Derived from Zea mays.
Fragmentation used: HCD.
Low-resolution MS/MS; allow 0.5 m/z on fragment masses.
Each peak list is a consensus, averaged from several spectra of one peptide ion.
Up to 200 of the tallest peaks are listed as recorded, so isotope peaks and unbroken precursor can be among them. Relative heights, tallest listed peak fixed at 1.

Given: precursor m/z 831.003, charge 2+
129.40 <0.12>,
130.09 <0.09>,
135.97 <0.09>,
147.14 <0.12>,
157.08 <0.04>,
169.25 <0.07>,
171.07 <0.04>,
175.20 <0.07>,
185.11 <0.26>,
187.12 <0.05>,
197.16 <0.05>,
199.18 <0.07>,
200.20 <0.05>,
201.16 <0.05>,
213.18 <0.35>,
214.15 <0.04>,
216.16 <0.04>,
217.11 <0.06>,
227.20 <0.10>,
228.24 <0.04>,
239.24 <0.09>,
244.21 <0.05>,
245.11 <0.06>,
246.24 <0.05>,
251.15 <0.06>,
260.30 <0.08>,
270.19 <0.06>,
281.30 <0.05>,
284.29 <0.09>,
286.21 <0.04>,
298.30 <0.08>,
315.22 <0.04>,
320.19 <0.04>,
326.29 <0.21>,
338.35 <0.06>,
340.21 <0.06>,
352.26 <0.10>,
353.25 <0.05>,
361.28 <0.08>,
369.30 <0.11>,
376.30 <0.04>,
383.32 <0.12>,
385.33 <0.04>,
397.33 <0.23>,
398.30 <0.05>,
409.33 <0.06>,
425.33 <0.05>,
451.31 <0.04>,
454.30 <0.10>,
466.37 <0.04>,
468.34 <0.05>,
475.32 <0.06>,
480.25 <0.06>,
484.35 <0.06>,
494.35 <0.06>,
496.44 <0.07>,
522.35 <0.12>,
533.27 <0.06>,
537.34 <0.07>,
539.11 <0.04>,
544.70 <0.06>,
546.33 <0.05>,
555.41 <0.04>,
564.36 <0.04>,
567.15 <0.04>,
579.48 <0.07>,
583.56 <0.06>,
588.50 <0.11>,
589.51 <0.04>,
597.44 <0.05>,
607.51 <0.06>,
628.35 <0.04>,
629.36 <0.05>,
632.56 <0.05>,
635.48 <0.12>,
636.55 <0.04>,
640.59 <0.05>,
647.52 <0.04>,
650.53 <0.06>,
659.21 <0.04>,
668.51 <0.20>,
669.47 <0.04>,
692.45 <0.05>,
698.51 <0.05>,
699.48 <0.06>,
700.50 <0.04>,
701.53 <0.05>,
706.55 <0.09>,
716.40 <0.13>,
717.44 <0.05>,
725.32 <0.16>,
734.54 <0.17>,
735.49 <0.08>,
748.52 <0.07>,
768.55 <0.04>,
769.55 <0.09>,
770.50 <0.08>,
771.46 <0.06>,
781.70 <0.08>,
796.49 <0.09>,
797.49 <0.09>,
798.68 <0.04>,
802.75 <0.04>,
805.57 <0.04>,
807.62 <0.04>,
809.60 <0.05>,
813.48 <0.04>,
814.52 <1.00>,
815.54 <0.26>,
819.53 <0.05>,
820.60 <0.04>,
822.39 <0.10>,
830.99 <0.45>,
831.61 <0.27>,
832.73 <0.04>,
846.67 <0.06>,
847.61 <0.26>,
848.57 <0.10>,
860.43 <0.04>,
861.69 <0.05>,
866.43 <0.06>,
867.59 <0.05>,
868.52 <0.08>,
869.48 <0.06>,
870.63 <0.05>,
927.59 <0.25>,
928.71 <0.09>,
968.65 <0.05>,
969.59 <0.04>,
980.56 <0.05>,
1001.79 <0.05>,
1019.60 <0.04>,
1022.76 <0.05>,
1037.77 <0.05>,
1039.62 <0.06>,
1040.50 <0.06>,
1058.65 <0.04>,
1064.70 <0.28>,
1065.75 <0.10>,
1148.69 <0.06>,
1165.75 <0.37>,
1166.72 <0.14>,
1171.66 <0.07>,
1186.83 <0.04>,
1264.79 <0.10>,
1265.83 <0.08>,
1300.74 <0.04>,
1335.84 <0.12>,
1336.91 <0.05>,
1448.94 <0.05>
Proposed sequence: VLIAVTHIPELNTLK
Confidence: high, 99%
Modified residues: none | Chemical formula: C77H133N19O21 | Bond coverage: 13 of 14 | Order not shown by the fragments: P9-E10
Annotated peaks: 130.09 (y1-NH3+), 147.14 (y1+), 185.11 (a2+), 213.18 (b2+), 260.30 (y2+), 298.30 (a3+), 326.29 (b3+), 361.28 (y3+), 369.30 (a4+), 397.33 (b4+), 398.30 (b4+ iso1), 475.32 (y4+), 496.44 (b5+), 579.48 (b6-H2O+), 588.50 (y5+), 589.51 (y5+ iso1), 597.44 (b6+), 668.51 (y12++), 699.48 (y6-H2O+), 706.55 (a7+), 725.32 (y13++), 734.54 (b7+), 735.49 (b7+ iso1), 781.70 (y14++), 796.49 (y7-H2O+), 797.49 (y7-NH3+), 798.68 (y7-NH3+ iso1), 814.52 (y7+), 815.54 (y7+ iso1), 822.39 (parent-H2O++), 847.61 (b8+), 848.57 (b8+ iso1), 927.59 (y8+), 928.71 (y8+ iso1), 1064.70 (y9+), 1065.75 (y9+ iso1), 1148.69 (y10-NH3+), 1165.75 (y10+), 1166.72 (y10+ iso1), 1186.83 (b11+), 1264.79 (y11+), 1265.83 (y11+ iso1), 1300.74 (b12+), 1335.84 (y12+), 1336.91 (y12+ iso1), 1448.94 (y13+)